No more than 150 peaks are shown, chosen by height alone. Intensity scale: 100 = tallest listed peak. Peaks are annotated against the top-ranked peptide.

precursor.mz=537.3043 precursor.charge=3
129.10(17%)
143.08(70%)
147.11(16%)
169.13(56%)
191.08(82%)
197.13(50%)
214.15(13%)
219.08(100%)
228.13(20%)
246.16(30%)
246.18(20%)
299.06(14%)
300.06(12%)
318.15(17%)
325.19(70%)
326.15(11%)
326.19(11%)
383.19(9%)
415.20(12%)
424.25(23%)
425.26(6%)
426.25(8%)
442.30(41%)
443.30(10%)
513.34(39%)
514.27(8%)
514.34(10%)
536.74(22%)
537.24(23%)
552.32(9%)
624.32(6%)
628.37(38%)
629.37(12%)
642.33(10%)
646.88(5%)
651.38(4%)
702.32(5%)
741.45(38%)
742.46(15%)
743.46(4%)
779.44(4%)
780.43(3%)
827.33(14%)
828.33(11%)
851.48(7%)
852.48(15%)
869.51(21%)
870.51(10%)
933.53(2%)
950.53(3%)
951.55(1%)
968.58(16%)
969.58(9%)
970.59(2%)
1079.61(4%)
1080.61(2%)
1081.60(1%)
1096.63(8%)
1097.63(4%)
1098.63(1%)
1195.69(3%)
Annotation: 147.11 y1 +K; 246.18 y2 +V; 442.30 y4 +PV; 513.34 y5 +A; 628.37 y6 +D; 741.45 y7 +L; 869.51 y8 +Q; 968.58 y9 +V; 1096.63 y10 +Q; 1195.69 y11 +V; 646.88 y12^2+ +P; 219.08 b2 +SM; 318.15 b3 +V; 415.20 b4 +P; 514.27 b5 +V; 642.33 b6 +Q; 129.10 y1-H2O; 852.48 y8-NH3; 426.25 y8-H2O^2+; 951.55 y9-NH3; 1079.61 y10-NH3; 624.32 b6-H2O; 191.08 a2; 169.13 internal VP-CO; 197.13 internal VP; 228.13 internal VQ; 325.19 internal PVQ; 383.19 internal DAPV; 424.25 internal VPVQ; 552.32 internal PVQVQ; 326.19 internal PVQ isotope; 425.26 internal VPVQ isotope; 443.30 y4 isotope; 514.34 y5 isotope; 629.37 y6 isotope; 742.46 y7 isotope; 743.46 y7 2nd isotope; 870.51 y8 isotope; 969.58 y9 isotope; 970.59 y9 2nd isotope; 1080.61 y10-NH3 isotope; 1097.63 y10 isotope; 1098.63 y10 2nd isotope
Peptide call: SMVPVQVQLDAPVVK, very strong, 99%
Modifications: none
Elemental formula: C72H124N18O21S
Calculated monoisotopic mass: 1608.8909 Da
Precursor mass error: +0.1 ppm
Bond coverage: 12 of 14
Source protein: Regulator of chromosome condensation (Rcc1, Q8VE37)
Measured neutral mass: 1608.891 Da

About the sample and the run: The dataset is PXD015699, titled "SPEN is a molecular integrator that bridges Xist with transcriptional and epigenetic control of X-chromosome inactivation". This one is from Mus musculus. Experimental condition: material: nuclear extract; extract: GFP-trap immunoprecipitate. The digest was prepared with trypsin. Fragmentation by HCD; spectra measured on Q Exactive HF-X.